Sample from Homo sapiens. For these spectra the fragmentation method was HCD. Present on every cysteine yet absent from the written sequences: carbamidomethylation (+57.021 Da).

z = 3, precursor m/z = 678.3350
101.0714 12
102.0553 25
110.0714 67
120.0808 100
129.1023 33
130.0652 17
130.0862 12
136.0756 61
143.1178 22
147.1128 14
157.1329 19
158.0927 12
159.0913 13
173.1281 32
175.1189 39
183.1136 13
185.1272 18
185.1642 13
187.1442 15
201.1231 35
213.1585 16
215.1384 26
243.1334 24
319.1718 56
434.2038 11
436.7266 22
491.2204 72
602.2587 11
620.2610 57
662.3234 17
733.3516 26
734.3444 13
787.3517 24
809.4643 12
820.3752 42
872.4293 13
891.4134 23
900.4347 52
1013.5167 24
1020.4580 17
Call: YGPHFQGILEASLEGDSGR
Conf.: 0.99
Modified residues: none | Formula: C89H133N25O30 | Theoretical neutral mass: 2031.9650 Da | Error: +8.9 ppm | Matched intensity: 76% | Cleavages seen: 11 of 18 | From protein: Fatty acid synthase (FASN, P49327) | Organism: Homo sapiens | Precursor neutral mass: 2031.983 Da
Fragment matches:
101.0714 12 imm(Q)
102.0553 25 imm(E)
110.0714 67 imm(H)
120.0808 100 imm(F)
129.1023 33 unknown
130.0652 17 unknown
130.0862 12 unknown
136.0756 61 imm(Y)
143.1178 22 unknown
147.1128 14 unknown
157.1329 19 unknown
158.0927 12 y(1)-NH3+
159.0913 13 unknown
173.1281 32 internal SL-CO
175.1189 39 y(1)+
183.1136 13 internal SL-H2O
185.1272 18 unknown
185.1642 13 unknown
187.1442 15 unknown
201.1231 35 internal SL
213.1585 16 unknown
215.1384 26 internal LE-CO
243.1334 24 internal LE
319.1718 56 y(3)+
434.2038 11 y(4)+
436.7266 22 unknown
491.2204 72 y(5)+
602.2587 11 y(6)-H2O+
620.2610 57 y(6)+
662.3234 17 unknown
733.3516 26 y(7)+
734.3444 13 unknown
787.3517 24 b(7)+
809.4643 12 unknown
820.3752 42 y(8)+
872.4293 13 unknown
891.4134 23 y(9)+
900.4347 52 b(8)+
1013.5167 24 b(9)+
1020.4580 17 y(10)+